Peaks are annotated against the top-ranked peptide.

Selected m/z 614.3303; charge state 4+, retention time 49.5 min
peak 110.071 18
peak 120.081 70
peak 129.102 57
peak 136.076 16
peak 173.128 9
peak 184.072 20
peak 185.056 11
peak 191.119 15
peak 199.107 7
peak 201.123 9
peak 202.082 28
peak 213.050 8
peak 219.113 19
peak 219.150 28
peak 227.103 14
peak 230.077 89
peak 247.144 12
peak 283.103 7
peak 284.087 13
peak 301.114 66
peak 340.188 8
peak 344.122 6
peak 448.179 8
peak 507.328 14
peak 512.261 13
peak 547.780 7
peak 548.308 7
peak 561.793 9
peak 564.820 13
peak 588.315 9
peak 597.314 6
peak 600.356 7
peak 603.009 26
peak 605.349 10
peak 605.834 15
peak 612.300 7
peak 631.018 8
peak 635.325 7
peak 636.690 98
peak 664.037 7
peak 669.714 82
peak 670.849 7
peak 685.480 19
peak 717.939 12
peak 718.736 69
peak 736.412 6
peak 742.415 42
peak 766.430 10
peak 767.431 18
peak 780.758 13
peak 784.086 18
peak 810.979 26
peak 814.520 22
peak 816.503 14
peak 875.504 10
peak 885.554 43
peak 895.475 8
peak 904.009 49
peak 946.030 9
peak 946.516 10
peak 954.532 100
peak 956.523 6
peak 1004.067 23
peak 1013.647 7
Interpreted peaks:
110.071: imm. H
120.081: imm. F
173.128: int VT-CO
191.119: int AF-CO
201.123: int VT
202.082: a2
213.050: b2-NH3
219.113: int AF
219.150: int FV-CO
230.077: b2
247.144: int FV
283.103: b3-H2O
284.087: b3-NH3
301.114: b3
448.179: b4
507.328: y9(2+)
603.009: y16(3+)
636.690: y17(3+)
669.714: y18(3+)
685.480: y6
717.939: y13(2+)
718.736: y19(3+)
742.415: y20(3+)
780.758: y21(3+)
810.979: y14(2+)
814.520: y7
875.504: y15(2+)
885.554: y8
904.009: y16(2+)
954.532: y17(2+)
1004.067: y18(2+)
1013.647: y9
Peptide: NDAFVTGEWGRAHKAEGKVRLL [99%]
PTMs: none | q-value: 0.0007 | Protein's organism: Homo sapiens | Precursor neutral mass: 2453.292 Da | Stretches of unproven order: G10-H13, G17-L22

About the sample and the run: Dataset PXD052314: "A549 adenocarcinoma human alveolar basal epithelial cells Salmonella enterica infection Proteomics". The study's record names Escherichia coli and Homo sapiens. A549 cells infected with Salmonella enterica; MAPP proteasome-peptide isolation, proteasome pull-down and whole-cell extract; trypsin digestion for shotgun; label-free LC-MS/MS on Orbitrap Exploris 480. Sample conditions: strain: A549; material: cells. Prep note: protease digestion skipped. Instrument and fragmentation method: Orbitrap Exploris 480, HCD.